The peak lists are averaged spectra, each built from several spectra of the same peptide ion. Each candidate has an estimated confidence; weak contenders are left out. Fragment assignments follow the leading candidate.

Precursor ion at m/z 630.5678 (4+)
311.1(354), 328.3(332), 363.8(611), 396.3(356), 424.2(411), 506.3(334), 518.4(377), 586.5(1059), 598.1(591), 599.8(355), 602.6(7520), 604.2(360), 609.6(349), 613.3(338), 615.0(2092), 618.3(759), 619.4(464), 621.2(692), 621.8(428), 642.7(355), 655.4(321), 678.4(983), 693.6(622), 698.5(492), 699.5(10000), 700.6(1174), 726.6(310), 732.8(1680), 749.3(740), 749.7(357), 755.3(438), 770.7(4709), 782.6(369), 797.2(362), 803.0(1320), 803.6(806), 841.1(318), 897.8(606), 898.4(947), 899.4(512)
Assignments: b4 at 424.2, y16 3+ at 615.0, b11 2+ at 618.3, y5 at 655.4, b12 2+ at 698.5, y12 2+ at 699.5, y19 3+ at 732.8, y20 3+ at 770.7, y8 at 898.4, y8 M+1 at 899.4
Candidates:
1. LPNVPRPNM[Oxidation]SIC[Carbamidomethyl]ILGDAHDLDR (99%)
Modifications: oxidation on M9 and carbamidomethylation on C12; Chemical formula: C106H175N33O34S2; Order not fixed by the main ion series: L1-P2, P5-R6, P7-S10, G15-A17, H18-R22

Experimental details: The sample derives from Schizosaccharomyces pombe. Fragment ions were generated by CID. MS2 resolution: low (0.5 m/z tolerance).